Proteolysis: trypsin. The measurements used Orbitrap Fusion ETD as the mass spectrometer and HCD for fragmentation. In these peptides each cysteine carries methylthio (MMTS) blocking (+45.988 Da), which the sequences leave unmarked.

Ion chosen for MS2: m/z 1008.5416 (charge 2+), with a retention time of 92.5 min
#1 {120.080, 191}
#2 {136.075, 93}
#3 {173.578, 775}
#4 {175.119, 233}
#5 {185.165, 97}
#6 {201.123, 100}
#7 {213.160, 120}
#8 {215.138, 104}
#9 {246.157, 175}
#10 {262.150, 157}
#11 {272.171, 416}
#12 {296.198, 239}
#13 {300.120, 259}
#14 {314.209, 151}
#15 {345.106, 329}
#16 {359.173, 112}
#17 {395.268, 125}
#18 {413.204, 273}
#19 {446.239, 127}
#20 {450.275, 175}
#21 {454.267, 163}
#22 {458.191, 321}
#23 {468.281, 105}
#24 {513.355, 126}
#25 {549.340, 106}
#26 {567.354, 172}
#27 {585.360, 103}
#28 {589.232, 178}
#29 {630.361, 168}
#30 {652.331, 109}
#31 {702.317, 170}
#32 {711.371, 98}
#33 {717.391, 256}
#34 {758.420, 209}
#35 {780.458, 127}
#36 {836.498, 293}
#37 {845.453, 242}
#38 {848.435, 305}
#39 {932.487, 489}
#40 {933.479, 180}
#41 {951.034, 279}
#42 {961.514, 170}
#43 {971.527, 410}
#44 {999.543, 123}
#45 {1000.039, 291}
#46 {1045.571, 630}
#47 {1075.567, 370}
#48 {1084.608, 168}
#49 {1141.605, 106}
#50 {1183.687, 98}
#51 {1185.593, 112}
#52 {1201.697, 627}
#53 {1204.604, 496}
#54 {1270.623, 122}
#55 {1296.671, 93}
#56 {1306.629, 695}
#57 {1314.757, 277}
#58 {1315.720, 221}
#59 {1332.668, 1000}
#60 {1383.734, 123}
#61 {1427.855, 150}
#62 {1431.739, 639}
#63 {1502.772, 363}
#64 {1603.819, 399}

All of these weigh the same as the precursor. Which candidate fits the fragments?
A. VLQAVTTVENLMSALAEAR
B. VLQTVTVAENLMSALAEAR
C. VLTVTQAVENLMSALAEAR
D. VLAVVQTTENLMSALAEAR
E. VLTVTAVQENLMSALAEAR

Final answer: E, VLTVTAVQENLMSALAEAR.

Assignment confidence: firm, 99%
Peak identities: {"175.119": "y1 +R", "246.157": "y2 +A", "446.239": "y4 +AE", "630.361": "y6 +AL", "717.391": "y7 +S", "848.435": "y8 +M", "961.514": "y9 +L", "1075.567": "y10 +N", "1204.604": "y11 +E", "1332.668": "y12 +Q", "1431.739": "y13 +V", "1502.772": "y14 +A", "1603.819": "y15 +T", "213.160": "b2 +VL", "314.209": "b3 +T", "585.360": "b6 +VTA", "296.198": "b3-H2O", "395.268": "b4-H2O", "567.354": "b6-H2O", "185.165": "a2", "999.543": "prec-H2O^2", "1000.039": "prec-NH3^2"}